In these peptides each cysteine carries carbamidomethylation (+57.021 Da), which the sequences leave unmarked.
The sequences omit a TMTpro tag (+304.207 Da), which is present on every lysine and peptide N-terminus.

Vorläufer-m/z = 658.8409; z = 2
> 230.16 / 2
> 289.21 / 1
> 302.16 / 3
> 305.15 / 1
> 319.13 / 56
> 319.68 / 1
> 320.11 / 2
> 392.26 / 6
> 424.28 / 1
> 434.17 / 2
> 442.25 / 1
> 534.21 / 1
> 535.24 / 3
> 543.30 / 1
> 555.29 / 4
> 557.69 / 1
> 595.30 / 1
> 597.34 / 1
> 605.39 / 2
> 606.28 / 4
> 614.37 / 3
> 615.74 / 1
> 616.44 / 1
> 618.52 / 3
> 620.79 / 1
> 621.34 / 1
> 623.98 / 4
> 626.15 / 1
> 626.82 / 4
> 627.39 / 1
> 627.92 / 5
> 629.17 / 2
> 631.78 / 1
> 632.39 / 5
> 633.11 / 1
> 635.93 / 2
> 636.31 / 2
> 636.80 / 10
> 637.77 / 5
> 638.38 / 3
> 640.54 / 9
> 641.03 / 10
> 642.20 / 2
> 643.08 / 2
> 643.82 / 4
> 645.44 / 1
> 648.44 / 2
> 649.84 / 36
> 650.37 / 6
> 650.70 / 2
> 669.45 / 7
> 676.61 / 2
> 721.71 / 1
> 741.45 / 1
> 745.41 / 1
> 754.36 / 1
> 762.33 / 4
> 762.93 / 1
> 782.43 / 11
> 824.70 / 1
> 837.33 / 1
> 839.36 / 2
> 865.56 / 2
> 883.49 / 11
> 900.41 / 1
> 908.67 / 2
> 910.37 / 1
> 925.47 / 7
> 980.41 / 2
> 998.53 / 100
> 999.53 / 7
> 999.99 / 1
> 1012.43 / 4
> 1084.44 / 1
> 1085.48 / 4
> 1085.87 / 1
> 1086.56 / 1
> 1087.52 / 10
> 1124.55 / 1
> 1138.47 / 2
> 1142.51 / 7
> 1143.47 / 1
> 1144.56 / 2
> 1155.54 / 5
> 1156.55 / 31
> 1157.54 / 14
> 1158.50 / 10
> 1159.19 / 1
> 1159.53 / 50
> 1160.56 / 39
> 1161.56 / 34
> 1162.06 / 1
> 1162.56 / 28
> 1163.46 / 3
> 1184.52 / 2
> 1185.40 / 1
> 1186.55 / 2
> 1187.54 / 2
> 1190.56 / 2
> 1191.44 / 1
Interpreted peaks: 319.13: y3 +SGR | 434.17: y4 +D | 535.24: y5 +T | 648.44: y6 +L | 762.33: y7 +N | 925.47: y8 +Y | 392.26: b1 +S | 555.29: b2 +Y | 669.45: b3 +N | 782.43: b4 +L | 883.49: b5 +T | 998.53: b6 +D | 1085.48: b7 +S | 1142.51: b8 +G | 302.16: y3-NH3 | 980.41: b6-H2O | 649.84: precursor-H2O²⁺ | 999.53: b6 iso1 | 1143.47: b8 iso1
Putative IDs:
1) SYNLTDSGR, probability 99%
Calculated monoisotopic mass: 1315.6693 Da | Precursor error: -1.5 ppm | Share of listed intensity explained: 41% | Backbone bonds with an ion: 8 of 8 | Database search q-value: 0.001 | From protein: Neutral metalloproteinase (KY5_5586c, A0A291QGJ2) | Cleavage: one end was not made by the enzyme | Order taken from the database: none

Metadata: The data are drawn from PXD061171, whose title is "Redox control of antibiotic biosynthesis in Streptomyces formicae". Sample source (organism): Streptomyces formicae. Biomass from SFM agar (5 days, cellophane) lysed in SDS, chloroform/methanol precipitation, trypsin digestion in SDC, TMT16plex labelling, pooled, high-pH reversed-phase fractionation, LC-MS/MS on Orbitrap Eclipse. Recorded for this sample: material: whole-cell biomass; medium: SFM agar; time: 5 days growth. Protease used: trypsin. Measured on Orbitrap Eclipse (CID). Fragments were measured at unit resolution, so match them within 0.5 m/z.